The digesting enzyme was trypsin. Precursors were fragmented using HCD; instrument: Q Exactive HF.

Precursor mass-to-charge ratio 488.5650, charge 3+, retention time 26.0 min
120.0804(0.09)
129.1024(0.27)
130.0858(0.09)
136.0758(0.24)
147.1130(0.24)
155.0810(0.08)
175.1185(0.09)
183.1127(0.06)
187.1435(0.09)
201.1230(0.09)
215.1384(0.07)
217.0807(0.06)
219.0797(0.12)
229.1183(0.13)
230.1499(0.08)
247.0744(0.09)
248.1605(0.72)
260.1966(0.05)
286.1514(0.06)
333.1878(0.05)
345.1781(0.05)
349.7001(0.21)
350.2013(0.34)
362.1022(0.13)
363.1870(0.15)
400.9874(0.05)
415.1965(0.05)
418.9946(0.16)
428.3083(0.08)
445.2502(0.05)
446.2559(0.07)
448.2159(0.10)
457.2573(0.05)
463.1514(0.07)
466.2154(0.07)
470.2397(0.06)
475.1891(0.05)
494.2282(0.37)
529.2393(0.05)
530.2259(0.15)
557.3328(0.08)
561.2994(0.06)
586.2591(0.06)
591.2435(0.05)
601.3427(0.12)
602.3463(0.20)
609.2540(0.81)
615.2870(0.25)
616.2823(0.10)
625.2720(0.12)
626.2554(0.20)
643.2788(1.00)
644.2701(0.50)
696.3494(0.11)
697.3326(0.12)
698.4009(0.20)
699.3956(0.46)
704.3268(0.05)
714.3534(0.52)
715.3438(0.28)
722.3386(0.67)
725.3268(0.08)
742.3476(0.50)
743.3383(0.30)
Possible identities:
1. ERENGGVLDMDTK, secure
Modified residues: none
Calculated mass: 1462.6722 Da
Error: +0.7 ppm
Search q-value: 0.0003
Neutral mass: 1462.673 Da
Order not fixed by the main ion series: E1-R2
What each peak is:
129.10  y1-H2O
130.09  y1-NH3
147.11  y1
201.12  int(LD-CO)
217.08  int(DT)
219.08  int(DM-CO)
229.12  int(LD)
230.15  y2-H2O
247.07  int(DM)
248.16  y2
286.15  b2
345.18  y3-H2O
362.10  int(DMD)
363.19  y3
415.20  b3
463.15  int(DMDT)
475.19  int(LDMD)
494.23  y4
529.24  b4
586.26  b5
591.24  y5-H2O
609.25  y5
615.29  a6
625.27  b6-H2O
626.26  b6-NH3
643.28  b6
704.33  y6-H2O
714.35  a7
722.34  y6
725.33  b7-NH3
742.35  b7